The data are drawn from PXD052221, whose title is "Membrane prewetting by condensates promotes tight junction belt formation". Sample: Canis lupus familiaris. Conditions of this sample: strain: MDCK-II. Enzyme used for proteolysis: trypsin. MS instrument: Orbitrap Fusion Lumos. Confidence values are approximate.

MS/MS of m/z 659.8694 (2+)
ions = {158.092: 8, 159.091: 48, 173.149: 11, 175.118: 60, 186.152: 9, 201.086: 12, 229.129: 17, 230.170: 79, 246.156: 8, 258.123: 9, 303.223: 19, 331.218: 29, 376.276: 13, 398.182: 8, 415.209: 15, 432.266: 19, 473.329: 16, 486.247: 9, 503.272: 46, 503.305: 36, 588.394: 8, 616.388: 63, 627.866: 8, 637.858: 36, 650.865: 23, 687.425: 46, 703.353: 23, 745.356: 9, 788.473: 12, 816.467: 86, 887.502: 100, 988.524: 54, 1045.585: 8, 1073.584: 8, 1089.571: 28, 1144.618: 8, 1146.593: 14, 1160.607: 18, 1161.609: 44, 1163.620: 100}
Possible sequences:
#1 [TMT6plex]-TTAIAEAWAR (99%)
Formula: C56[13C]4H96N15[15N]O17; Precursor mass error: -0.1 ppm; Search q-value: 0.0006; Measured neutral mass: 1317.724 Da; Cleavage: one end was not made by the enzyme
Interpreted peaks: 887.502 (b7); 816.467 (b6); 230.170 (cleaved tag); 616.388 (b4); 175.118 (y1); 988.524 (y9); 159.091 (Imm-W); 687.425 (b5); 503.272 (y4); 503.305 (b3); 331.218 (b1); 703.353 (y6); 650.865 (precursor-H2O++); 432.266 (b2); 303.223 (a1); 229.129 (y2-NH3); 415.209 (y3-NH3); 201.086 (int AE); 788.473 (a6); 258.123 (int AW); 486.247 (y4-NH3); 1144.618 (b9); 1073.584 (b8); 1045.585 (a8); 588.394 (a4); 158.092 (y1-NH3); 246.156 (y2)